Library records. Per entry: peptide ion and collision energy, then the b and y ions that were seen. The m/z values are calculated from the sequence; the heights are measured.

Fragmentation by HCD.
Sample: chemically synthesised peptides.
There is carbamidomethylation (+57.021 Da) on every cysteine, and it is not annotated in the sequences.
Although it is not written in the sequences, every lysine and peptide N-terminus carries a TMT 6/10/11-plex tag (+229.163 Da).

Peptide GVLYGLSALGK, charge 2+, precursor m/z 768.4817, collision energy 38
287.192 42 b1
376.276 47 y1
386.260 100 b2
433.297 75 y2
499.344 100 b3
546.381 41 y3
617.418 33 y4
662.407 52 b4
704.450 65 y5
719.429 51 b5
817.534 26 y6
832.513 40 b6
874.556 76 y7
919.545 35 b7
990.582 35 b8
1037.619 60 y8
1103.666 25 b9
1150.703 38 y9
1160.688 10 b10
1249.772 6 y10

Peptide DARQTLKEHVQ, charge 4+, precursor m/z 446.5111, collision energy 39
147.076 45 y1
246.145 10 y2
286.671 9 b3++
345.197 42 b1
350.701 2 b4++
401.224 5 b5++
416.234 3 b2
424.599 16 b7+++
457.766 2 b6++
467.614 100 b8+++
480.282 1 y10+++
513.300 38 b9+++
700.917 4 b8++

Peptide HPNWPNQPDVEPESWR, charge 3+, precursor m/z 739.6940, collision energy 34
175.119 20 y1
289.666 41 b3++
337.666 6 y5++
361.198 5 y2
367.229 100 b1
382.706 35 b4++
431.232 8 b5++
448.230 17 y3
464.282 2 b2
488.254 27 b6++
552.283 21 b7++
557.762 12 y9++
578.325 66 b3
658.323 5 b9++
674.326 93 y5
727.339 3 y12++
764.404 84 b4
803.368 25 y6
902.437 34 y7
975.500 16 b6
1017.464 13 y8
1103.558 10 b7
1114.516 90 y9
1242.575 4 y10
1356.618 4 y11
1453.671 3 y12

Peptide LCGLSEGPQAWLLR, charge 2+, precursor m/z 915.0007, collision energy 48
175.119 100 y1
288.203 16 y2
343.254 61 b1
401.287 12 y3
503.285 43 b2
560.306 52 b3
587.366 9 y4
658.404 7 y5
673.390 46 b4
760.422 35 b5
786.462 2 y6
883.515 6 y7
889.465 32 b6
940.536 18 y8
946.487 42 b7
1156.611 3 y10
1171.598 5 b9
1242.635 3 b10

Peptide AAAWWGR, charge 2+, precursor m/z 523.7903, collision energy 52
175.119 50 y1
232.140 14 y2
301.207 45 b1
372.244 100 b2
418.220 8 y3
443.282 90 b3
604.299 4 y4
629.361 6 b4
675.336 2 y5
746.373 2 y6

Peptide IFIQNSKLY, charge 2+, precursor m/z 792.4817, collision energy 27
343.254 45 b1
490.323 27 b2
603.407 24 b3
645.403 55 b7++
652.423 6 y3
701.945 100 b8++
731.465 18 b4
739.455 12 y4
845.508 12 b5
853.498 30 y5
932.540 7 b6
981.557 36 y6
1094.641 31 y7
1241.709 78 y8

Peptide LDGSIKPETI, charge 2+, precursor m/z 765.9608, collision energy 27
233.150 2 y2
343.254 26 b1
458.281 76 b2
515.303 6 b3
536.842 100 b6++
585.368 3 b7++
602.335 8 b4
649.890 86 b8++
700.414 47 b9++
715.419 15 b5
816.503 15 y5
929.587 5 y6
1016.619 3 y7
1072.677 13 b6
1073.640 47 y8
1188.667 14 y9

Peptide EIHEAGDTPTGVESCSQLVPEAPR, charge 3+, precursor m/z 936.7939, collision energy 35
175.119 11 y1
272.172 15 y2
285.156 2 y5++
305.182 15 b3++
343.209 27 y3
359.213 19 b1
369.703 22 b4++
405.221 8 b5++
433.732 9 b6++
472.297 25 b2
491.246 39 b7++
541.769 27 b8++
569.304 100 y5
590.296 3 b9++
609.356 25 b3
640.820 4 b10++
668.373 20 y6
669.330 12 b11++
718.865 5 b12++
738.398 27 b4
781.457 15 y7
783.386 5 b13++
809.435 16 b5
826.902 2 b14++
866.457 9 b6
909.515 10 y8
981.484 41 b7
996.547 18 y9
1014.463 2 b17++
1082.532 25 b8
1156.578 12 y10
1243.610 21 y11
1280.632 2 b10
1337.653 4 b11
1372.653 18 y12
1436.722 4 b12
1471.721 4 y13
1528.742 6 y14
1565.765 2 b13
1629.790 3 y15
1726.843 5 y16

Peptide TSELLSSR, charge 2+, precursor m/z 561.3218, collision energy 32
175.119 77 y1
262.151 9 y2
331.218 22 b1
349.183 8 y3
418.250 8 b2
462.267 9 y4
547.292 83 b3
575.351 40 y5
660.377 100 b4
704.394 9 y6
773.461 71 b5
791.426 33 y7
860.493 34 b6
947.525 47 b7

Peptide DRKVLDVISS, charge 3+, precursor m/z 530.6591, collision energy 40
106.050 7 y1
193.082 13 y2
345.197 3 b1
479.316 1 b4++
535.858 1 b5++
593.371 100 b6++
642.906 18 b7++
699.448 3 b8++

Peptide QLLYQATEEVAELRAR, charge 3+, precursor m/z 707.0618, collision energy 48
175.119 30 y1
246.156 12 y2
258.174 10 y4++
358.229 80 b1
402.257 2 y3
407.748 6 y7++
471.313 100 b2
515.341 7 y4
584.397 97 b3
644.384 2 y5
715.421 5 y6
747.460 28 b4
814.489 3 y7
875.519 8 b5
943.532 2 y8
946.556 4 b6
1072.575 1 y9